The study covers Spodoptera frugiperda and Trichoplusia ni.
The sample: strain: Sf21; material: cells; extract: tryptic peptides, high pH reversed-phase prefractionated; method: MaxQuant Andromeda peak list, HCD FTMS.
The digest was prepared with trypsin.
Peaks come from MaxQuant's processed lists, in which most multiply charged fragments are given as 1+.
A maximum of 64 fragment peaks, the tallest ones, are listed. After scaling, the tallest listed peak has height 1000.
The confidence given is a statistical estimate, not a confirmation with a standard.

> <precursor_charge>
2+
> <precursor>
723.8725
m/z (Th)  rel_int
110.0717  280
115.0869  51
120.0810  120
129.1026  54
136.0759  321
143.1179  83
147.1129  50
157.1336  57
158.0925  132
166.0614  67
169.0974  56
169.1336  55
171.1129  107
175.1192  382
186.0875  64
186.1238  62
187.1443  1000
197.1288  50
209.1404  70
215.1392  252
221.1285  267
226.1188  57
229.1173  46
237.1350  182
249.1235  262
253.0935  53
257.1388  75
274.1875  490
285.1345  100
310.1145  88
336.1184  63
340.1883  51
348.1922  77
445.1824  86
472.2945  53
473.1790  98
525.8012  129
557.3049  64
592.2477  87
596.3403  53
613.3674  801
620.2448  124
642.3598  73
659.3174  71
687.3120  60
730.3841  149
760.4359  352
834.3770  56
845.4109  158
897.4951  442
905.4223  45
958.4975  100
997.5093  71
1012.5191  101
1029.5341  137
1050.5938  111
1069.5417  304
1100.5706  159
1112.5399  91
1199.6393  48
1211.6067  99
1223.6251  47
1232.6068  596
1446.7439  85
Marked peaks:
| m/z | ion |
|---|---|
| 110.0717 | imm. H |
| 120.0810 | imm. F |
| 136.0759 | imm. Y |
| 158.0925 | y1-NH3 |
| 175.1192 | y1 |
| 187.1443 | a2 |
| 197.1288 | b2-H2O |
| 215.1392 | b2 |
| 229.1173 | int EV |
| 253.0935 | int DH |
| 257.1388 | int HF-CO |
| 274.1875 | y2 |
| 285.1345 | int HF |
| 310.1145 | int GDH |
| 336.1184 | int YGD |
| 340.1883 | int PIE |
| 473.1790 | int YGDH |
| 596.3403 | y5-NH3 |
| 613.3674 | y5 |
| 659.3174 | a6 |
| 687.3120 | b6 |
| 760.4359 | y6 |
| 834.3770 | b7 |
| 897.4951 | y7 |
| 1012.5191 | y8 |
| 1069.5417 | y9 |
| 1232.6068 | y10 |
| 1446.7439 | prec |
Peptide call: TIYGDHFPIEVR (confidence 0.99)
Molecular formula: C67H99N17O19
Explained intensity: 65%
Bonds covered: 8 of 11
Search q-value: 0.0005
Neutral mass: 1445.730 Da
Stretches of unproven order: T1-I2, P8-E10